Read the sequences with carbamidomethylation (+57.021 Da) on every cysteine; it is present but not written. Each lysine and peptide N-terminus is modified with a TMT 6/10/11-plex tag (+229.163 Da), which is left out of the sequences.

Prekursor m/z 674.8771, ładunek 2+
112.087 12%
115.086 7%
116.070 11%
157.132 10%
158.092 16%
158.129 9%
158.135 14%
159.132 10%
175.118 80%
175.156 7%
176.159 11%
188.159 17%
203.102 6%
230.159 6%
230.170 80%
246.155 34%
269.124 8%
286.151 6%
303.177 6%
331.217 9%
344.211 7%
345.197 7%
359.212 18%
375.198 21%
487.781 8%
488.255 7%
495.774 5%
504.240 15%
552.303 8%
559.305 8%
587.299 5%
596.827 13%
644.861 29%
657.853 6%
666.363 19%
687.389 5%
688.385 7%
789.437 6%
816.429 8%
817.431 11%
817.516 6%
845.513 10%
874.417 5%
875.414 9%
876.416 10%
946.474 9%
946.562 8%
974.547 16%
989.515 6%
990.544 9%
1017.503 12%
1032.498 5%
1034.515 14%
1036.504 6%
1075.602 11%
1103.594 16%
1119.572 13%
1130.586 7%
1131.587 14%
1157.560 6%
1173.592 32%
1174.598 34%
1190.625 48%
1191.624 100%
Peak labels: 175.118 y1, 246.155 y2, 375.198 y3, 504.240 y4, 990.544 y6, 495.774 y6(2+), 359.212 b1, 488.255 b2, 845.513 b3, 974.547 b4, 487.781 b4(2+), 1103.594 b5, 552.303 b5(2+), 158.092 y1-NH3, 331.217 a1, 817.516 a3, 946.562 a4, 1075.602 a5, 666.363 p-NH3(2+), 687.389 KEEA internal, 112.087 imm. R-NH3, 230.170 whole tag
Hits:
1. EEKEEAR - near certain
Mods: only the fixed ones; Chemical formula: C51[13C]8H99N13[15N]2O20; Calculated monoisotopic mass: 1347.7400 Da; Share of listed intensity explained: 42%; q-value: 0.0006; Neutral mass: 1347.740 Da; Residues the ladder does not order: none

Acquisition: Sample source (organism): Homo sapiens. The sample: strain: KKU-213; material: biliary tract cancer cells; extract: whole proteome. The proteins had been digested by trypsin. Mass spectrometer: Q Exactive.